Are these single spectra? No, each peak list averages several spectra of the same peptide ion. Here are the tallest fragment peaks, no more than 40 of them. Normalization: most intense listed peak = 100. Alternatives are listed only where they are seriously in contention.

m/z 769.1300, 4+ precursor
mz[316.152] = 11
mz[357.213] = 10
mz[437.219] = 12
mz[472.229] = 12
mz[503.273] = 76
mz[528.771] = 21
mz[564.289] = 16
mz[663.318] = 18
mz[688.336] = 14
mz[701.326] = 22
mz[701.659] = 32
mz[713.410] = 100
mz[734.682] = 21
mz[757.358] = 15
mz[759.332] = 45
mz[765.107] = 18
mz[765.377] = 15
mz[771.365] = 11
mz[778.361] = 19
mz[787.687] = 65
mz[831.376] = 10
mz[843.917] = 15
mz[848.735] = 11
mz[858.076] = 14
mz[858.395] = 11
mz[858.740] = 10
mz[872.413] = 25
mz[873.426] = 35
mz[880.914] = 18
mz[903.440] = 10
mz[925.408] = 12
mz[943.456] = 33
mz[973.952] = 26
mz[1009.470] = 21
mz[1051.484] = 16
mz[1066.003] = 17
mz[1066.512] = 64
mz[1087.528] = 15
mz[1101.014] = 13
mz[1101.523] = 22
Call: KGC[+57.0215]TPSQLALAWVHHQGN[+0.9840]DVC[+57.0215]PIPGTTK
Confidence: moderate, 65%
Lower-ranked matches: KGC[+57.0215]TPSQLALAWVHHQ[+0.9840]GNDVC[+57.0215]PIPGTTK [very weak, 35%]
Too few site-determining ions to place the modification firmly.
Assignments for the first candidate:
- 357.213: y7^2
- 437.219: y8^2
- 472.229: b9^2
- 503.273: y5
- 528.771: b10^2
- 564.289: b11^2
- 701.326: b19^3
- 701.659: b19^3+i
- 713.410: y7
- 734.682: y20^3
- 759.332: b7
- 787.687: b21^3
- 831.376: y15^2
- 843.917: b15^2
- 872.413: b8
- 873.426: y8
- 880.914: y16^2
- 943.456: b9
- 973.952: y17^2
- 1009.470: y18^2
- 1051.484: b19^2
- 1066.003: y19^2
- 1087.528: y10
- 1101.014: b20^2
- 1101.523: y20^2

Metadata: The sample derives from Zea mays. How were the ions fragmented? By CID.